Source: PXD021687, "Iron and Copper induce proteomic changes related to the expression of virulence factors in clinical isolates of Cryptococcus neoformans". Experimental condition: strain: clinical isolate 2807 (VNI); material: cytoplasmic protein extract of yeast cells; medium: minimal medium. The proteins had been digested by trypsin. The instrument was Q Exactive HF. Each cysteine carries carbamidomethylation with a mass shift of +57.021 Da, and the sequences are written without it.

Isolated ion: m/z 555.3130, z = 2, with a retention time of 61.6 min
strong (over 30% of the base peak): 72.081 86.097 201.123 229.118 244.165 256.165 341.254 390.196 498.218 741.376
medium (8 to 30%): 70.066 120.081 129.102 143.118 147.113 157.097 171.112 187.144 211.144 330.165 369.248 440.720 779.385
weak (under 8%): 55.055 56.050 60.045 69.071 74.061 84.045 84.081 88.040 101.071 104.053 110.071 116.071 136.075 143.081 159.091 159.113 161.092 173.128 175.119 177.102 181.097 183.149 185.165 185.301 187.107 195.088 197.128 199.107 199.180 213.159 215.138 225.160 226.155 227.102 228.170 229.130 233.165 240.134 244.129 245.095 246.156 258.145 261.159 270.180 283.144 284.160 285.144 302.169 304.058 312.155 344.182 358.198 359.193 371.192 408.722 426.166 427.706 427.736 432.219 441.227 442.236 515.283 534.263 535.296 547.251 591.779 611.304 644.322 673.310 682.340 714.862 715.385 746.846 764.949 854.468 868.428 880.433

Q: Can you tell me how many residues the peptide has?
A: It contains 11 residues.

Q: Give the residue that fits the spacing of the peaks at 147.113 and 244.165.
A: The difference is 97.052, which corresponds to proline (P), residue mass 97.053.

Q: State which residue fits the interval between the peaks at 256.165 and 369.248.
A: Observed 113.083, residue mass 113.084, matched to leucine or isoleucine (L/I).

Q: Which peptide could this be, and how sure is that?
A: VGVIPEGVDPK, probability 0.99

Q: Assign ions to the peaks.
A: y1 147.11 | y2 244.17 | y3 359.19 | y5 515.28 | y5 2+ 258.15 | y6 644.32 | y7 741.38 | y7 2+ 371.19 | y8 854.47 | y8 2+ 427.74 | b2 157.10 | b3 256.17 | b4 369.25 | y2-H2O 226.16 | a2 129.10 | a3 228.17 | a4 341.25 | IP-CO internal 183.15 | VI-CO internal 185.17 | PE-CO internal 199.11 | IP internal 211.14 | VI internal 213.16 | PE internal 227.10 | GVI internal 270.18 | VDP internal 312.16 | PEGVD internal 498.22 | immonium P 70.07 | immonium V 72.08 | immonium E-H2O 84.05 | immonium K-NH3 84.08 | immonium L/I 86.10 | immonium D 88.04
Likely co-fragmented peptide: DITPM(ox)GGFVR [z=2] - y1 175.12 | b2 229.12 | b3 330.17 | y5 535.30 | y7 779.39 | y8 880.43